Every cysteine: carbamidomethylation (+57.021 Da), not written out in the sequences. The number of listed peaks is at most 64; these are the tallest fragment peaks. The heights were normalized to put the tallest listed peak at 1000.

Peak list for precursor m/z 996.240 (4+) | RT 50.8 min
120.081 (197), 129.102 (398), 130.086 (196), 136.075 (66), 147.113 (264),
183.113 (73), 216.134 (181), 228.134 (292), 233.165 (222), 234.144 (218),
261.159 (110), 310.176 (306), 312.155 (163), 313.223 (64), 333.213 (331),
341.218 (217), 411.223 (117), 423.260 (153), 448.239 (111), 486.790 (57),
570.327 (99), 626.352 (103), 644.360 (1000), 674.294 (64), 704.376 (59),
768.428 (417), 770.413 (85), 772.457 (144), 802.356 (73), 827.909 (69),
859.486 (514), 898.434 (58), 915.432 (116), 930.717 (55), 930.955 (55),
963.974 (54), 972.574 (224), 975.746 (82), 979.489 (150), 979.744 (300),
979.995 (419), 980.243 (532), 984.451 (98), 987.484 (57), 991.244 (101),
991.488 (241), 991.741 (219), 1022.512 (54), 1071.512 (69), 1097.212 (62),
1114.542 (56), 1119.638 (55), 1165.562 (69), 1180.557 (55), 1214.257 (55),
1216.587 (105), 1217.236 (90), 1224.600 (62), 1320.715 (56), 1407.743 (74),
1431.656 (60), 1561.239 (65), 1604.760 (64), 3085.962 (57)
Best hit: ETVHGVEFDFIPDVKGAVLVCDM(ox)SSNFLSKPVDVSK [90%]
Molecular formula: C177H277N43O57S2
Theoretical neutral mass: 3980.9540 Da
Share of listed intensity explained: 59%
Annotation: 147.113 [y1 +K], 234.144 [y2 +S], 333.213 [y3 +V], 448.239 [y4 +D], 644.360 [y6 +PV], 772.457 [y7 +K], 859.486 [y8 +S], 972.574 [y9 +L], 486.790 [y9²⁺], 1119.638 [y10 +F], 1320.715 [y12 +SN], 1407.743 [y13 +S], 704.376 [y13²⁺], 129.102 [y1-H2O], 130.086 [y1-NH3], 216.134 [y2-H2O], 626.352 [y6-H2O], 980.243 [parent-CH4SO⁴⁺], 991.741 [parent-H2O⁴⁺], 228.134 [int GAV], 233.165 [int FI-CO], 261.159 [int FI], 312.155 [int PDV], 341.218 [int GAVL], 411.223 [int PVDV], 120.081 [immonium F]

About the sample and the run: organism=Homo sapiens. Frag. method: HCD.